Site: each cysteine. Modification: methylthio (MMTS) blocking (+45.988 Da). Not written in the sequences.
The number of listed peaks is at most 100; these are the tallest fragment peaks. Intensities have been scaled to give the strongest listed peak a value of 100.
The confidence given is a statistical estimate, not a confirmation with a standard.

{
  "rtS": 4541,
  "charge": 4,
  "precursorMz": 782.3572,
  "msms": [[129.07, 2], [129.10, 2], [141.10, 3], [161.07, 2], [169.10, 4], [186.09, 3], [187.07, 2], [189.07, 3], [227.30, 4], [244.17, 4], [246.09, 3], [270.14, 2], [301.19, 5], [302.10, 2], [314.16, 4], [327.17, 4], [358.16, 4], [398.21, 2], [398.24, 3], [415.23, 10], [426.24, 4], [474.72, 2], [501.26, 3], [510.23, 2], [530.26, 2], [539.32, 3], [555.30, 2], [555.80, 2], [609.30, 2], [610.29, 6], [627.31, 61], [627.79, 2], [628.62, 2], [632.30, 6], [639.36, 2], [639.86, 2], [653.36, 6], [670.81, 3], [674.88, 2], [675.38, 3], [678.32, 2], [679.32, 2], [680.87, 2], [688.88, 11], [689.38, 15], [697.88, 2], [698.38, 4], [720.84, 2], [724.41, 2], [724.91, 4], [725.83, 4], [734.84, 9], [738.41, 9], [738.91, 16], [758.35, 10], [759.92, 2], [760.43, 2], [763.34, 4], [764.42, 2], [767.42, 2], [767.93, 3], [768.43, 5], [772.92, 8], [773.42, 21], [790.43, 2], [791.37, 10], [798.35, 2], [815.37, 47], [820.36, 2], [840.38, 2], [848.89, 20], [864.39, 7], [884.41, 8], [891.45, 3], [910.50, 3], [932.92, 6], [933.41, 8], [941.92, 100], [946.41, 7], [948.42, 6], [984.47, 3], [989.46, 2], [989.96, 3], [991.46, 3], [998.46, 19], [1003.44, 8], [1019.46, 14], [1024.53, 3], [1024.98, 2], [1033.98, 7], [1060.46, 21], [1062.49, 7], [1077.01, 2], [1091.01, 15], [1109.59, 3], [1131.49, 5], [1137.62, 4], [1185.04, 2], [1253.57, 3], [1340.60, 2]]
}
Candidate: RVNMMMGQAPHSQLDADLAGGMGMPDNGPK (99%)
PTMs: none
Calculated monoisotopic mass: 3125.3973 Da
Matched intensity: 72%
Precursor neutral mass: 3125.400 Da
Residues whose order the peaks leave open: R1-M4, P10-H11, P29-K30
Assignments:
- internal AG, 129.07
- y1-H2O, 129.10
- internal AP-CO, 141.10
- internal MG-CO, 161.07
- internal AP, 169.10
- internal GQ, 186.09
- internal DA, 187.07
- internal MG, 189.07
- y2, 244.17
- internal NM, 246.09
- y3, 301.19
- internal DAD, 302.10
- y6++, 314.16
- y4-NH3, 398.21
- y4, 415.23
- b8++, 474.72
- b4, 501.26
- b9++, 510.23
- y5, 530.26
- y6-H2O, 609.30
- y6-NH3, 610.29
- y6, 627.31
- b5, 632.30
- b12++, 670.81
- internal PHSQLD, 678.32
- b13-H2O++, 725.83
- b13++, 734.84
- y7, 758.35
- b6, 763.34
- b14++, 791.37
- y8-NH3, 798.35
- y8, 815.37
- b7, 820.36
- b15-NH3++, 840.38
- b15++, 848.89
- b16++, 884.41
- b17-H2O++, 932.92
- b17-NH3++, 933.41
- b17++, 941.92
- y9, 946.41
- b8, 948.42
- b18-H2O++, 989.46
- b18-NH3++, 989.96
- a9, 991.46
- b18++, 998.46
- y10, 1003.44
- b9, 1019.46
- b19-H2O++, 1024.98
- b19++, 1033.98
- y11, 1060.46
- b20++, 1062.49
- b21++, 1091.01
- y12, 1131.49
- b23++, 1185.04
- b11, 1253.57
- b12, 1340.60

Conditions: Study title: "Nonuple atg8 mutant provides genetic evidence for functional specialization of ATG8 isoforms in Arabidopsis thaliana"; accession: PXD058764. Species: Arabidopsis thaliana. Sample details: strain: Col-0; material: seedlings, 7-day-old; extract: streptavidin pull-down of biotinylated proteins, on-bead trypsin digest. Enzymatic digestion was performed using trypsin. Spectra from Orbitrap Exploris 480, fragmentation method HCD.